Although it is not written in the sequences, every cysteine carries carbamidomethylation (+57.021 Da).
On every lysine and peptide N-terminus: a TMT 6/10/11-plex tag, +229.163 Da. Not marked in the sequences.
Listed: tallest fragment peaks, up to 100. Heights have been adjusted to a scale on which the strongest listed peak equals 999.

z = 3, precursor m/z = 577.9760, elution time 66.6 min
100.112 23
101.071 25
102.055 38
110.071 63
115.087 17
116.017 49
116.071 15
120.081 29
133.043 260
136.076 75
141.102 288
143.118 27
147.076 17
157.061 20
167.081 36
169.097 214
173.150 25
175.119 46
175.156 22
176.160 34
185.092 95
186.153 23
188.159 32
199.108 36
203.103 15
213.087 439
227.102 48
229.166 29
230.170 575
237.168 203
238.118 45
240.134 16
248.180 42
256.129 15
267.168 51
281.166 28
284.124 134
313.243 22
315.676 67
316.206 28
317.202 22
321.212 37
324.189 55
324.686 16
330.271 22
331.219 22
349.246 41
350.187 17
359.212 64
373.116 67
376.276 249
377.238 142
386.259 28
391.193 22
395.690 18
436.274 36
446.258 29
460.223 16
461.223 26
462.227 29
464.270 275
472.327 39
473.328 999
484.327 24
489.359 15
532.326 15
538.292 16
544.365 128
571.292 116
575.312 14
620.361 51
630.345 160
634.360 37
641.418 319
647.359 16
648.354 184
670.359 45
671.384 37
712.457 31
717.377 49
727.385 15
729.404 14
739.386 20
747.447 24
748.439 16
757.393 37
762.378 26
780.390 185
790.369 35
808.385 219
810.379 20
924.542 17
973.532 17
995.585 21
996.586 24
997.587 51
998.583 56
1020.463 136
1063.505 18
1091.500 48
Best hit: FSPSCPDAPAPK
Posterior probability: 0.99
Modified residues: only the fixed ones
Molecular formula: C72[13C]8H124N16[15N]2O22S
Mass error: -0.3 ppm
Share of listed intensity explained: 73%
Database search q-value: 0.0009
Measured neutral mass: 1730.906 Da
Explained peaks: y2 (473.33); whole tag (230.17); int PD (213.09); y4 (641.42); int AP-CO (141.10); b2 (464.27); immonium C(cam) (133.04); y1 (376.28); b5 (808.39); int AP (169.10); y2(2+) (237.17); a5 (780.39); b4 (648.35); b4-H2O (630.35); b1 (377.24); b7 (1020.46); int PDA (284.12); y3 (544.37); int SP (185.09); int CPD (373.12); a4 (620.36); b8 (1091.50); a1 (349.25); y4(2+) (321.21); int SP-H2O (167.08); a2 (436.27); b5-H2O (790.37); y5 (712.46); b2-H2O (446.26); immonium F (120.08); a8 (1063.51); y7 (924.54); int APA (240.13)

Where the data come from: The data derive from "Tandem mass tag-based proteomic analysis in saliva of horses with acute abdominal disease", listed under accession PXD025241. This sample is of Equus caballus origin. The sample: material: saliva; mixed conditions: acute abdominal disease and healthy horses with pooled internal standard. Digestion of the proteins employed trypsin. Spectra from Q Exactive Plus.